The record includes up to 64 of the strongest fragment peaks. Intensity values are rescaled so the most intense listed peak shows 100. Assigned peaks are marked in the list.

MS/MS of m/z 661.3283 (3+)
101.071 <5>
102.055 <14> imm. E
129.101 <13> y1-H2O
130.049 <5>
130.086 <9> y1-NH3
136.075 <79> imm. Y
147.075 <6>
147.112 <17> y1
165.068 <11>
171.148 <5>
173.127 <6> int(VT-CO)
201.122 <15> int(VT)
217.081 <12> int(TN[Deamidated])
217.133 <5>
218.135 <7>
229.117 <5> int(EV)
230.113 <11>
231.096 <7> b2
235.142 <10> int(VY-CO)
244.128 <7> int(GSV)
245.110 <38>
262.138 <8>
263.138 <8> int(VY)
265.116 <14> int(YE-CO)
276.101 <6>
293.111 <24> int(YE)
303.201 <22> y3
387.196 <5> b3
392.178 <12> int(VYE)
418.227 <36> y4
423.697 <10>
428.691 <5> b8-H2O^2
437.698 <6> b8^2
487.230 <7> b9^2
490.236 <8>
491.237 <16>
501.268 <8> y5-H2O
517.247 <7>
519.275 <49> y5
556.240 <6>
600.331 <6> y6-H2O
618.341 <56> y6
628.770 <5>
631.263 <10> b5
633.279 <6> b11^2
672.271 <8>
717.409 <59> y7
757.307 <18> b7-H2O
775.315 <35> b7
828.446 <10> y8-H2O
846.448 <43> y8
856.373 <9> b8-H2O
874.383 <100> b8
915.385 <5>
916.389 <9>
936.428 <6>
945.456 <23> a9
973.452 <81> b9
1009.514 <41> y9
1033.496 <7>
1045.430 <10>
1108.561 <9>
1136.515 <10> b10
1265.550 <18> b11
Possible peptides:
1. TEREDGSVVYEVVTN[Deamidated]GVK (99%)
Modified residues: deamidation on N15 | Elemental formula: C84H136N22O33 | Calculated monoisotopic mass: 1980.9640 Da | Precursor mass error: -0.5 ppm | Explained intensity: 81% | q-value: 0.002 | Measured neutral mass: 1980.963 Da | Order taken from the database: T1-E2, E4-D5, G6-S7, G16-V17

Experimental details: The sample material stems from Blautia producta ATCC 27340 = DSM 2950. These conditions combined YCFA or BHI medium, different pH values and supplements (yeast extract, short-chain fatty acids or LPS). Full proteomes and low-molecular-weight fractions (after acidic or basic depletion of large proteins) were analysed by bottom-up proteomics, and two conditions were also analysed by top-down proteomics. Enzyme: trypsin. Fragmented by HCD.